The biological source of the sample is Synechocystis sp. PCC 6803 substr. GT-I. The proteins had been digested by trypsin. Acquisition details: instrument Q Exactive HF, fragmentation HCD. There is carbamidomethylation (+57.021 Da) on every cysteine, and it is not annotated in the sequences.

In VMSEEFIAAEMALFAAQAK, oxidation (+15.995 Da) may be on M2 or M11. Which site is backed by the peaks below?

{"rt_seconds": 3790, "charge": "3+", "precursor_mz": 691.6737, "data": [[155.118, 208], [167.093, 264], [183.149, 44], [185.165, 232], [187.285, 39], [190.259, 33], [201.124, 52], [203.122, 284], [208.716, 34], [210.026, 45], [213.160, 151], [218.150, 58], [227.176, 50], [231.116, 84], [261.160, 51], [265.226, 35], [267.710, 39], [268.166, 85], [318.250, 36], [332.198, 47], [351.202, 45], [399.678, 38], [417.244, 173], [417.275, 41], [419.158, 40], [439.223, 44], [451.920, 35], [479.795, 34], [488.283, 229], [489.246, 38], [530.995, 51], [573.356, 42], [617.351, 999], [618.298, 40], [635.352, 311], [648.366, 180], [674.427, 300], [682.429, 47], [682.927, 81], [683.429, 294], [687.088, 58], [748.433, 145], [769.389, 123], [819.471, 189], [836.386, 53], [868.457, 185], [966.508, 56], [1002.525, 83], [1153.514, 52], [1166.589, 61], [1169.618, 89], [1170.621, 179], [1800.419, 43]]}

Result: site M11, VMSEEFIAAEM(+15.99)ALFAAQAK. b2 at 231.116, y9 at 966.508 and y11 at 1166.589: consistent with M11, not with M2.

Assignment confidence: almost certain
Identified fragments: y2-NH3 = 201.124 | a2 = 203.122 | y2 = 218.150 | b2 = 231.116 | internal-FIA = 332.198 | y4 = 417.244 | internal-AAEM(+15.99) = 419.158 | y5 = 488.283 | y6 = 635.352 | y7 = 748.433 | y8 = 819.471 | b7 = 836.386 | y9 = 966.508 | y11 = 1166.589